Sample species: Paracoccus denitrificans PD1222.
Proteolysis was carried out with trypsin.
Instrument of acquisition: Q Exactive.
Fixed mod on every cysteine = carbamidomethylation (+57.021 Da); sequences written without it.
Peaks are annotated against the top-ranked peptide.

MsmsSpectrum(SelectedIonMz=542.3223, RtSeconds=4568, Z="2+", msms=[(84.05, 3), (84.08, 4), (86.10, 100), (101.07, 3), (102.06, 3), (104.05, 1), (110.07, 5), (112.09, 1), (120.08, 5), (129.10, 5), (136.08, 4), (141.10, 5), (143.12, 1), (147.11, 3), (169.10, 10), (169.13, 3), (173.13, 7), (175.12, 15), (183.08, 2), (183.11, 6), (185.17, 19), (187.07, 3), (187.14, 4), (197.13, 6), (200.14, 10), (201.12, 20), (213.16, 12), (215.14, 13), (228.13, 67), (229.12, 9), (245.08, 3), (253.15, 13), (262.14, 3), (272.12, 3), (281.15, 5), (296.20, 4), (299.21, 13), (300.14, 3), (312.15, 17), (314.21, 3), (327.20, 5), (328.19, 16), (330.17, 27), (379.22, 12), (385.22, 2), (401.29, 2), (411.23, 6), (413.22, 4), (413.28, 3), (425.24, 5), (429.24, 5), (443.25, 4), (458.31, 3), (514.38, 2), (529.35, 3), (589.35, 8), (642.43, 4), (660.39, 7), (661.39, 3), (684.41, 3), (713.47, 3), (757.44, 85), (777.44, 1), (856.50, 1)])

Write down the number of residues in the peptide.
11 residues long.

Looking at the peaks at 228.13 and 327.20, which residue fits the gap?
Delta = 99.07; match: valine (V) (residue mass 99.07).

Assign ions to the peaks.
immonium L/I	86.10
immonium M	104.05
immonium R-NH3	112.09
int(PA-CO)	141.10
int(PA)	169.10
int(VP-CO)	169.13
y1	175.12
int(LV-CO)	185.17
int(VP)	197.13
a3	200.14
int(LV)	213.16
b3	228.13
a4	299.21
int(PAM)	300.14
b4	327.20
y7++	379.22
int(PAMI)	413.22
y4	458.31
y5	589.35
y6	660.39
y7	757.44
y8	856.50

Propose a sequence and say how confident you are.
GGLVPAMIVAR (confidence 0.99)

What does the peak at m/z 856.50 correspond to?
The signal at m/z 856.50 corresponds to y8, namely the last 8 residues (VPAMIVAR), charge 1+.

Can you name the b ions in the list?
b3 and b4.

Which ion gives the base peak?
The peak at m/z 86.10 is assigned to immonium L/I, which represents the immonium ion of leucine or isoleucine.

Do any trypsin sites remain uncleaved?
No site was missed.